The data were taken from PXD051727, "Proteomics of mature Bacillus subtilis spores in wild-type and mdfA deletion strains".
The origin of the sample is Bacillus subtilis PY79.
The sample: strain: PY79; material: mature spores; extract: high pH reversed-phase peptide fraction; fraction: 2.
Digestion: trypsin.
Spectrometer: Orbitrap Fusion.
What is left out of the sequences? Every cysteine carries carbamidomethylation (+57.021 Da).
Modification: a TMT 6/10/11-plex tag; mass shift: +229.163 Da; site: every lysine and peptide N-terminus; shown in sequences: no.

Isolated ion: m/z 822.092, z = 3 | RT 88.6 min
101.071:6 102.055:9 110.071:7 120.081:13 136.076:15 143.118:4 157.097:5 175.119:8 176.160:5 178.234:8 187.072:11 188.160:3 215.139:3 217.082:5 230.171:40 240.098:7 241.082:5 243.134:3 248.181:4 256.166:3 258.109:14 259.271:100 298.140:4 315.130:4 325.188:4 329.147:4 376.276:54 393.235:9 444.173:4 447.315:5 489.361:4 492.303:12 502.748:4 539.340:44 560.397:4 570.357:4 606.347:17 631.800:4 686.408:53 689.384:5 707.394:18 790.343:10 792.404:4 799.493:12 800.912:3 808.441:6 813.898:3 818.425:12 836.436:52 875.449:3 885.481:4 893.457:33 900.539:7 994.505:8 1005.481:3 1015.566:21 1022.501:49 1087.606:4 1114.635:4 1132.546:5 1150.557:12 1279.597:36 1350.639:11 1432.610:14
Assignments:
376.276	y1 +K
539.340	y2 +Y
686.408	y3 +F
799.493	y4 +L
900.539	y5 +T
1015.566	y6 +D
1114.635	y7 +V
393.235	b1 +Y
492.303	b2 +V
606.347	b3 +N
707.394	b4 +T
836.436	b5 +E
893.457	b6 +G
1022.501	b7 +E
1150.557	b8 +Q
1279.597	b9 +E
1350.639	b10 +A
689.384	b4-H2O
818.425	b5-H2O
875.449	b6-H2O
1005.481	b7-NH3
1132.546	b8-H2O
808.441	a5
994.505	a7
187.072	int. EG
215.139	int. TL
217.082	int. DT
240.098	int. EQ-H2O
258.109	int. EQ
315.130	int. GEQ
329.147	int. QEA
444.173	int. EGEQ
101.071	immonium Q
102.055	immonium E
120.081	immonium F
136.076	immonium Y
230.171	tag ion
Leading candidate: YVNTEGEQEAVDTLFYK
Probability: 99%
Alternative assignments: none
Mods: only the fixed ones
Elemental formula: C106[13C]8H172N22[15N]2O36
Share of listed intensity explained: 73%
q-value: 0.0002
Protein match: 3-isopropylmalate dehydrogenase (leuB, P05645)
Protein positions: 149-165
Observed mass: 2463.254 Da
Residues whose order the peaks leave open: none